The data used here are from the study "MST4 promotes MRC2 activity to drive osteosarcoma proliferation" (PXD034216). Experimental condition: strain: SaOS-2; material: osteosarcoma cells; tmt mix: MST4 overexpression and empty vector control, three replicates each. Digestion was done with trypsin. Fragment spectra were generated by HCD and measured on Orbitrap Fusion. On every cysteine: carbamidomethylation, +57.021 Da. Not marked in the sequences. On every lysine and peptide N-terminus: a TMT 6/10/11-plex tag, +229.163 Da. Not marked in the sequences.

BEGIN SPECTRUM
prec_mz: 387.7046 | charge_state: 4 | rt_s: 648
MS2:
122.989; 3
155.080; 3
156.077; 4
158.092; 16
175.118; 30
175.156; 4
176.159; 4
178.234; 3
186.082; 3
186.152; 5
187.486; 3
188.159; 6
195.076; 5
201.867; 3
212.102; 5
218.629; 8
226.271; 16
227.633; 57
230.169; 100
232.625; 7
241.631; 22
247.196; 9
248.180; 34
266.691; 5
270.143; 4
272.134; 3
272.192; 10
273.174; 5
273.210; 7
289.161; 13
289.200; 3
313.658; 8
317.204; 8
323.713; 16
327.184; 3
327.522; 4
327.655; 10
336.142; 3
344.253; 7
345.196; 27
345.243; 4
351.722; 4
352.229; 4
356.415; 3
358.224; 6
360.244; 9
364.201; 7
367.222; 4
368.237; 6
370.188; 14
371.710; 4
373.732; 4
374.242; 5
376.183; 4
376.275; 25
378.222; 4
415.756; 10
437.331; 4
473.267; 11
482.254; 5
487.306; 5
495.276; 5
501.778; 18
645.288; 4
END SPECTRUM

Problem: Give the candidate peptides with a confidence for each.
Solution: {"DHGDM(ox)TNRK": 0.99}

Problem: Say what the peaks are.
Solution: whole tag 230.17 | b2-H2O(2+) 232.63 | b2(2+) 241.63 | y2(2+) 266.69 | b3(2+) 270.14 | a1 317.20 | y3(2+) 323.71 | b4(2+) 327.66 | b1 345.20 | y1 376.28 | b2 482.25

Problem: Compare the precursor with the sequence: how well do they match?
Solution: Theoretical m/z = 387.7055, thus error = -2.2 ppm.

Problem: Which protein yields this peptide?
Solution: Pre-mRNA-processing-splicing factor 8 (PRPF8, Q6P2Q9), residues 72 to 80.